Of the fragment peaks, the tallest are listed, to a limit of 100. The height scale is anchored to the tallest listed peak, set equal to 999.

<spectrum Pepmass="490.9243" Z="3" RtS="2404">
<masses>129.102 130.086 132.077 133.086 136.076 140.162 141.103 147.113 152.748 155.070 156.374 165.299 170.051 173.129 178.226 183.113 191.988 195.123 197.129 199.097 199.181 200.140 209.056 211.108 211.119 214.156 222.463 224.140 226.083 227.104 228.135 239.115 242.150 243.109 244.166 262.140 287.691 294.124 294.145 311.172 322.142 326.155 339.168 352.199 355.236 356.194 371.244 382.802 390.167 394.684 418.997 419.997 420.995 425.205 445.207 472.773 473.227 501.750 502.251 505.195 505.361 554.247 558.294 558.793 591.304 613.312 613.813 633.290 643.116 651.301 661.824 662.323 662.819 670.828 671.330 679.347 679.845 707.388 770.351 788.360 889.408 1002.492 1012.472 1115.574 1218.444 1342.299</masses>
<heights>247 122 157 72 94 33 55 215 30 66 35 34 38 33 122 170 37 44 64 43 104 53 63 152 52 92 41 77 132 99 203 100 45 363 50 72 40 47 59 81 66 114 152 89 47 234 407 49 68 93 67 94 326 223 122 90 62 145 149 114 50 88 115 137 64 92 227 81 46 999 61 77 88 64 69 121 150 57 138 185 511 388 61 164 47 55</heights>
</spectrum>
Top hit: INQLITHPEYDK
Posterior probability: 99%
Alternatives: none close
PTMs: none | Molecular formula: C66H103N17O21 | Error: -0.3 ppm | Share of listed intensity explained: 67% | Observed mass: 1469.751 Da | Order taken from the database: none
Annotated peaks:
- 147.113: y1
- 262.140: y2
- 425.205: y3
- 554.247: y4
- 651.301: y5
- 326.155: y5++
- 788.360: y6
- 394.684: y6++
- 889.408: y7
- 445.207: y7++
- 1002.492: y8
- 501.750: y8++
- 1115.574: y9
- 558.294: y9++
- 679.347: y11++
- 228.135: b2
- 356.194: b3
- 129.102: y1-H2O
- 130.086: y1-NH3
- 633.290: y5-H2O
- 770.351: y6-H2O
- 613.312: y10-H2O++
- 613.813: y10-NH3++
- 670.828: y11-NH3++
- 211.108: b2-NH3
- 339.168: b3-NH3
- 200.140: a2
- 211.119: TH-CO internal
- 214.156: QL-CO internal
- 227.104: PE internal
- 239.115: TH internal
- 242.150: QL internal
- 243.109: NQ internal
- 352.199: ITH internal
- 355.236: QLI internal
- 390.167: PEY internal
- 505.195: PEYD internal
- 136.076: Y immonium
- 502.251: y8++ isotope
- 558.793: y9++ isotope
- 671.330: y11-NH3++ isotope
- 679.845: y11++ isotope

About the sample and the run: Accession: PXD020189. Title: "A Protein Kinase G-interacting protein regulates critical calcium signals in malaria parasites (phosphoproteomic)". Sampled organism(s): Plasmodium berghei ANKA. The study examines how the cGMP-dependent protein kinase PKG controls calcium signals in malaria parasites through its partner protein ICM1. Phosphoproteomic analysis in Plasmodium berghei gametocytes maps a densely phosphorylated ICM1 region whose phosphorylation depends on PKG activity. The sample: strain: ANKA. Digestion protease: trypsin. Tandem mass spectra were obtained on Orbitrap Fusion Lumos.